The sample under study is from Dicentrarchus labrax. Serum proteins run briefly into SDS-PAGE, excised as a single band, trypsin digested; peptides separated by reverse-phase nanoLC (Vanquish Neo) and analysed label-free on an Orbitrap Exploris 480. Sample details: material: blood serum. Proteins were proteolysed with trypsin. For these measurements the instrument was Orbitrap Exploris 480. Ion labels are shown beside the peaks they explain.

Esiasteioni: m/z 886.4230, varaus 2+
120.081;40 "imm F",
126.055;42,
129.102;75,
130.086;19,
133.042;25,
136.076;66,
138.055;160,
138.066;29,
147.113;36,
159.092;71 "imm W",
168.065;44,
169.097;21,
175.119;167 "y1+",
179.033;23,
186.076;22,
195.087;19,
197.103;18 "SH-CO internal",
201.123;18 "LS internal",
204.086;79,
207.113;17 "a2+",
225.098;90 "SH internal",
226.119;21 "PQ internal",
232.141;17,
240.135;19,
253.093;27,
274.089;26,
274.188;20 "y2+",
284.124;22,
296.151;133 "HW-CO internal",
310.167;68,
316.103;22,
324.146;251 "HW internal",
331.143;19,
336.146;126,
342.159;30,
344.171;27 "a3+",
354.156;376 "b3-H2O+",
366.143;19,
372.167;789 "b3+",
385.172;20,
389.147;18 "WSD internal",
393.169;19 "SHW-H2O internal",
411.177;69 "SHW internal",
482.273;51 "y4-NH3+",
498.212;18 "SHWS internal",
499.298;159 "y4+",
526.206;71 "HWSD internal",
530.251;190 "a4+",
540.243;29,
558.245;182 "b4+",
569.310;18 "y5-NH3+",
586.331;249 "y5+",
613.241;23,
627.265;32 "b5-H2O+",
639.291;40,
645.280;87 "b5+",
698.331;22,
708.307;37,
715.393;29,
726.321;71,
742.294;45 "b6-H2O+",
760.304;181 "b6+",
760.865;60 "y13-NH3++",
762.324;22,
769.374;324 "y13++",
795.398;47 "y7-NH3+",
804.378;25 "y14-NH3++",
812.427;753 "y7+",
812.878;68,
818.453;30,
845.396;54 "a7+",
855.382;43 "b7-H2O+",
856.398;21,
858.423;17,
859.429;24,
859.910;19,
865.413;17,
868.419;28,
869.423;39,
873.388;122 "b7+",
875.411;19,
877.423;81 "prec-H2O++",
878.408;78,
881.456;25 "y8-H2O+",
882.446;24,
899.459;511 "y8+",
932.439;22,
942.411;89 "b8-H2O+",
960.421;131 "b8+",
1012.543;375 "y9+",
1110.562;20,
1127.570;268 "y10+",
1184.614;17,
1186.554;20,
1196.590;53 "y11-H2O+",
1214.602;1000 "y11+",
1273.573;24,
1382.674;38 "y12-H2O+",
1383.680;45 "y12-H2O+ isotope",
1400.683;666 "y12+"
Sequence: FSHWSDLSPESPQVR
Confidence in the match: almost certain
Other candidates: none in contention
Modified residues: none
Precursor error: -0.6 ppm
Explained intensity: 82%
Bonds covered: 11 of 14
Protein's organism: Dicentrarchus labrax
Neutral mass: 1770.831 Da
Specificity: one end was not made by the enzyme
Residues the ladder does not order: F1-S2, P9-E10, P12-Q13